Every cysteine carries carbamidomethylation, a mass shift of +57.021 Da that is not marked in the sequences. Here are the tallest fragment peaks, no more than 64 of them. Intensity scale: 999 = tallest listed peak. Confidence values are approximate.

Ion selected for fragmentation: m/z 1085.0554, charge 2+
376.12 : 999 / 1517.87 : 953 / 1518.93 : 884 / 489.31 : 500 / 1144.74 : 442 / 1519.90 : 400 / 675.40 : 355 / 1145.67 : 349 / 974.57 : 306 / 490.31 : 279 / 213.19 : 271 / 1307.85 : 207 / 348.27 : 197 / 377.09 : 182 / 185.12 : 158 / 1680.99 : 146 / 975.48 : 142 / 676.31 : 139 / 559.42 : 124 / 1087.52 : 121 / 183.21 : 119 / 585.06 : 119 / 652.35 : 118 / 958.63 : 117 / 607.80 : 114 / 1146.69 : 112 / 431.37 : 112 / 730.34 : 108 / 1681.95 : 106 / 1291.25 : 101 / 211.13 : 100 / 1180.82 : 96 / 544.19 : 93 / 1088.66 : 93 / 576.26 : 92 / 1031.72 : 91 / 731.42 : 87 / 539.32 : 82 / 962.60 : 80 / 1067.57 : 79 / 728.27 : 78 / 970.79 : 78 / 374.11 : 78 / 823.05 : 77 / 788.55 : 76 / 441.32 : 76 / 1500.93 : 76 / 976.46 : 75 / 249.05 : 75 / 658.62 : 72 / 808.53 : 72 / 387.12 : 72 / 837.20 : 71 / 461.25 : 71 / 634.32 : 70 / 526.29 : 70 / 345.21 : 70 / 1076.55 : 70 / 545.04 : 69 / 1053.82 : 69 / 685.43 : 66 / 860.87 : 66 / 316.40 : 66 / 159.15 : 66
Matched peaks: {"376.12": "b3", "1517.87": "y14", "1518.93": "y14 13C", "489.31": "b4", "1144.74": "y11", "675.40": "y6", "1145.67": "y11 13C", "974.57": "y9", "213.19": "b2", "1307.85": "y12", "348.27": "a3", "377.09": "b3 13C", "185.12": "a2", "1680.99": "y15", "975.48": "y9 13C", "676.31": "y6 13C", "1087.52": "y10", "652.35": "b5", "1681.95": "y15 13C", "1088.66": "y10 13C", "788.55": "y7", "1500.93": "y14-NH3", "461.25": "a4", "634.32": "b5-H2O"}
Match: [Formyl]-SPYLYPLYGLGELPQGFAR
Match confidence: probable
Could also be: n/a
Elemental formula: C104H149N23O28; Monoisotopic mass: 2168.0942 Da; Error: +0.9 ppm; Matched intensity: 64%; Bonds covered: 10 of 18; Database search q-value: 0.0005; Neutral mass: 2168.096 Da; Residues the ladder does not order: S1-P2, P6-L7, G11-E12, P14-R19

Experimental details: The sample was taken from Homo sapiens. Recorded for this sample: material: skeletal muscle biopsy; clinical group: healthy (no neuromuscular disorder); extract: whole tissue protein lysate, tryptic digest. Proteins were cut into peptides with trypsin. MS/MS on Orbitrap Fusion Lumos, fragmentation by HCD. Fragment m/z values are accurate only to about 0.5.